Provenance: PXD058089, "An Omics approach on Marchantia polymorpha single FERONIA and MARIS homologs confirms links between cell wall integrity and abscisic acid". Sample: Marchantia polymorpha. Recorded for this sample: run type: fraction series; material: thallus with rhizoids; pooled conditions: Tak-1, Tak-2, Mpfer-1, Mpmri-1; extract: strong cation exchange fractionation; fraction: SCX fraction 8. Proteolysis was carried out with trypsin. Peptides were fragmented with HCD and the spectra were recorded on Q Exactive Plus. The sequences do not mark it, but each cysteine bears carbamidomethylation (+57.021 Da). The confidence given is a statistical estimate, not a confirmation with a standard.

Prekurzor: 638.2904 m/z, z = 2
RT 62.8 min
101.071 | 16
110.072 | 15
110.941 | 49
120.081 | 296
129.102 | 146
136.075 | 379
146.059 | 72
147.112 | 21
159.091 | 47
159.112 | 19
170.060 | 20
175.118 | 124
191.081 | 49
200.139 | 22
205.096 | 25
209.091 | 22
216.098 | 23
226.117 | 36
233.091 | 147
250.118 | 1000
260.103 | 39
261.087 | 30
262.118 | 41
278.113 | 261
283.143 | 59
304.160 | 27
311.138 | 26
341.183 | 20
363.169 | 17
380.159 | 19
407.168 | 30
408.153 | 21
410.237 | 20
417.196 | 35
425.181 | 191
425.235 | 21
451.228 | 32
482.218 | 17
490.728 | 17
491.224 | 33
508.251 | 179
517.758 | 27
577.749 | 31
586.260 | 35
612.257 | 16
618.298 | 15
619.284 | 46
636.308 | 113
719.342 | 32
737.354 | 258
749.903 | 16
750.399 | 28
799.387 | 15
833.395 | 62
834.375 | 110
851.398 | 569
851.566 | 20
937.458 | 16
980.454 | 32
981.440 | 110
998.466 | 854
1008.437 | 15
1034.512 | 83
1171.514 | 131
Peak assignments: 101.071 (imm Q), 120.081 (imm F), 136.075 (imm Y), 175.118 (y1), 205.096 (internal-GF), 216.098 (internal-NT), 250.118 (a2), 260.103 (b2-H2O), 261.087 (b2-NH3), 262.118 (internal-FN), 278.113 (b2), 283.143 (internal-YF-CO), 304.160 (y2), 311.138 (internal-YF), 407.168 (b3-H2O), 408.153 (b3-NH3), 417.196 (y7-H2O++), 425.181 (b3), 451.228 (y3), 490.728 (y8-H2O++), 491.224 (y4-NH3), 508.251 (y4), 618.298 (y5-H2O), 619.284 (y5-NH3), 636.308 (y5), 719.342 (y6-H2O), 737.354 (y6), 833.395 (y7-H2O), 834.375 (y7-NH3), 851.398 (y7), 980.454 (y8-H2O), 981.440 (y8-NH3), 998.466 (y8)
Interpretation: NYFNTQGFER
Match probability: 99%
Other possibilities: -
Elemental formula: C57H78N16O18 | Theoretical neutral mass: 1274.5680 Da | Explained intensity: 81% | Bonds covered: 8 of 9 | Observed mass: 1274.566 Da